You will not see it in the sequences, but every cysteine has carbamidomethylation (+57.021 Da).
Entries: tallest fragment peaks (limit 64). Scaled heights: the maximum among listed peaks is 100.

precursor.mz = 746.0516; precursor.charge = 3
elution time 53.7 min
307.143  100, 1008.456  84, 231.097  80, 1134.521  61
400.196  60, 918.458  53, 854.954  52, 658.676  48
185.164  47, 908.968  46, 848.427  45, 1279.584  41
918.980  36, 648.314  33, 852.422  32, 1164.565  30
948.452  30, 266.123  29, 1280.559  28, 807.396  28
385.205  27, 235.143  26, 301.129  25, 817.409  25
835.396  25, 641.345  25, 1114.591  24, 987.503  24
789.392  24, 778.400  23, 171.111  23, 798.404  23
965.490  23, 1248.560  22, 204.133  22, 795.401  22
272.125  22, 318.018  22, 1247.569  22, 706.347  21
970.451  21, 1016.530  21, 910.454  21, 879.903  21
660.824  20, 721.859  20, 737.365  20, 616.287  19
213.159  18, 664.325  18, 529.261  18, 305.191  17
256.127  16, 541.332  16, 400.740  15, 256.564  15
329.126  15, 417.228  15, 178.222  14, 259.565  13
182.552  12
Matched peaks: 307.143 -> y2; 400.196 -> b3; 854.954 -> y14²⁺; 658.676 -> y16³⁺; 908.968 -> b15²⁺; 918.980 -> y15²⁺; 852.422 -> b14²⁺; 948.452 -> b8-H2O; 235.143 -> a2; 641.345 -> b5; 1114.591 -> y9; 987.503 -> y16²⁺; 789.392 -> y13-H2O²⁺; 798.404 -> y13²⁺; 795.401 -> b13²⁺; 910.454 -> y15-NH3²⁺
Proposed sequence: VYHQLMGHRPQLENLLCK (0.99)
Modified residues: only the fixed ones | Molecular formula: C98H158N30O26S2 | Theoretical neutral mass: 2235.1405 Da | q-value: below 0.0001 | Organism: Homo sapiens

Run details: The sample derives from Homo sapiens. Experimental condition: material: retinal pigment epithelium, organelle-enriched fraction; clinical group: no AMD (Minnesota Grading System stage 1). The digest was prepared with trypsin. Mass spectrometer used: Orbitrap Fusion Lumos.